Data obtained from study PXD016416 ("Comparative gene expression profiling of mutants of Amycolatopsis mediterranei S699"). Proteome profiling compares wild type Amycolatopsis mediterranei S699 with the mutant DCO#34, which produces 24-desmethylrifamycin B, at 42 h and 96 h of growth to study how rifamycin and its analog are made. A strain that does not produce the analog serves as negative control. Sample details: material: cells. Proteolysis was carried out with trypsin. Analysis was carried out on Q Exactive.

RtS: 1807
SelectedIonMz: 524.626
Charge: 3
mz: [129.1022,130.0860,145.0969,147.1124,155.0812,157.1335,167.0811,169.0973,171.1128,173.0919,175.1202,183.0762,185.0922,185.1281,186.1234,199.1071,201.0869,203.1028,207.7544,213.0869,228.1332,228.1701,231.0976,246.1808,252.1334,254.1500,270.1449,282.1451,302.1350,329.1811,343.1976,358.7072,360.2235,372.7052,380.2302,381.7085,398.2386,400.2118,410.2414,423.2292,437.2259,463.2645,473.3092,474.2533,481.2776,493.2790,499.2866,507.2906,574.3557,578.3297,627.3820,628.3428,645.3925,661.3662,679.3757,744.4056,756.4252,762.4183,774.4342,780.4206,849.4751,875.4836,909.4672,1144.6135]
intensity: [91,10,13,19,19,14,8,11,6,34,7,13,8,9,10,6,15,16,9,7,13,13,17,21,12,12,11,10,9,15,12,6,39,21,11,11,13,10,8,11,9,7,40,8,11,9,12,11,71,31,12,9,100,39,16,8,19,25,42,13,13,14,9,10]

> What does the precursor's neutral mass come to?
Using (m/z − 1.00728) × 3, the mass is 1570.856 Da.

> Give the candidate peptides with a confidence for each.
EAVKPATTEATLNVK
Estimated probability: 99%
Runners-up: none in contention

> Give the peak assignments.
{"y(1)-H2O": 129.10, "y(1)-NH3": 130.09, "y(1)": 147.11, "internal PA": 169.10, "internal AV": 171.11, "a(2)": 173.09, "b(2)-H2O": 183.08, "internal TT-H2O": 185.09, "b(2)": 201.09, "internal TT": 203.10, "internal TE-H2O": 213.09, "internal LN": 228.13, "y(2)-H2O": 228.17, "internal TE": 231.10, "y(2)": 246.18, "internal PAT-H2O": 252.13, "b(5)-H2O++": 254.15, "internal PAT": 270.14, "b(3)-H2O": 282.15, "internal TEA": 302.14, "internal TLN": 329.18, "y(3)-NH3": 343.20, "y(3)": 360.22, "internal KPAT": 398.24, "b(4)-H2O": 410.24, "y(4)": 473.31, "b(5)-H2O": 507.29, "y(5)": 574.36, "b(6)-H2O": 578.33, "y(6)-H2O": 627.38, "y(12)-NH3++": 628.34, "y(6)": 645.39, "b(7)-H2O": 679.38, "y(7)-H2O": 756.43, "y(7)": 774.43, "b(8)-H2O": 780.42, "y(8)": 875.48, "b(9)-H2O": 909.47, "y(11)": 1144.61}

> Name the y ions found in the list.
y1, y2, y3, y4, y5, y6, y7, y8 and y11.

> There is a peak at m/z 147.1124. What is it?
The ion y(1) accounts for m/z 147.1124: the last residue (K), charge 1+.